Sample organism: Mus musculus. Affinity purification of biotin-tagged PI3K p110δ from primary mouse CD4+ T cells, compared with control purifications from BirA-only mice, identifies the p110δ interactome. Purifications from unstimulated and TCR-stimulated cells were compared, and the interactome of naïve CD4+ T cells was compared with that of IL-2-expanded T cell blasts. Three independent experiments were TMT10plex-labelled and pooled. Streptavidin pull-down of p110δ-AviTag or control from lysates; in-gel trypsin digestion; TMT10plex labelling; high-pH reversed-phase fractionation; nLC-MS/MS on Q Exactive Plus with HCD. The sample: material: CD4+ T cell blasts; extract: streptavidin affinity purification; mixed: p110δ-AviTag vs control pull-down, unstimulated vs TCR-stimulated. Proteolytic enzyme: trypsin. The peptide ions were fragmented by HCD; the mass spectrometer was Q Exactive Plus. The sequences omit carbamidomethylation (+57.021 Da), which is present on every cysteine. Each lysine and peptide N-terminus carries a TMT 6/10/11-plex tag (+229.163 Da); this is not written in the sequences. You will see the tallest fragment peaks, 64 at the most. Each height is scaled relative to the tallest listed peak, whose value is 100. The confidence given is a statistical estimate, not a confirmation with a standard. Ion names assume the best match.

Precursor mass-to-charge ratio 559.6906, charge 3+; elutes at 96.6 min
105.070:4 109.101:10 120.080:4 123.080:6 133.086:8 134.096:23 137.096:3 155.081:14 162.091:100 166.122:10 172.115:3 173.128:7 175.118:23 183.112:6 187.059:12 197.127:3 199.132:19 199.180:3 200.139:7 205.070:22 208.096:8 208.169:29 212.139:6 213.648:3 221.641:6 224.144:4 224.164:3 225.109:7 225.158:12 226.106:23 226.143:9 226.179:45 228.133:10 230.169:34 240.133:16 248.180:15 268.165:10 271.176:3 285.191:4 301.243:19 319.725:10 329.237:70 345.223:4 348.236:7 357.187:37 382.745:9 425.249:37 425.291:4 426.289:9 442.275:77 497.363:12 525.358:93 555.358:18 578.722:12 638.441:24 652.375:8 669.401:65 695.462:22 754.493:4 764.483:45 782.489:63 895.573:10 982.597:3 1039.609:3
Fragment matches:
175.12  y1
345.22  y3
442.28  y4
221.64  y4^2+
555.36  y5
669.40  y6
982.60  y9
329.24  b1
426.29  b2
525.36  b3
638.44  b4
695.46  b5
782.49  b6
895.57  b7
271.18  y2-NH3
425.25  y4-NH3
652.38  y6-NH3
764.48  b6-H2O
301.24  a1
497.36  a3
155.08  internal PG
197.13  internal PV
200.14  internal LN-CO
228.13  internal LN
268.17  internal LPG
230.17  intact tag
Proposed sequence: VPVLGSLLNLPGIR
Certainty: near certain, 99%
Modified residues: only the fixed ones; Chemical formula: C75[13C]4H138N19[15N]O19; Calculated mass: 1676.0552 Da; Share of listed intensity explained: 58%; Cleavages seen: 12 of 13; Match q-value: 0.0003; Protein match: Vesicle transport protein GOT1B (Golt1b, Q9CR60); Protein positions: 112-125; Observed mass: 1676.050 Da; Order not shown by the fragments: G12-I13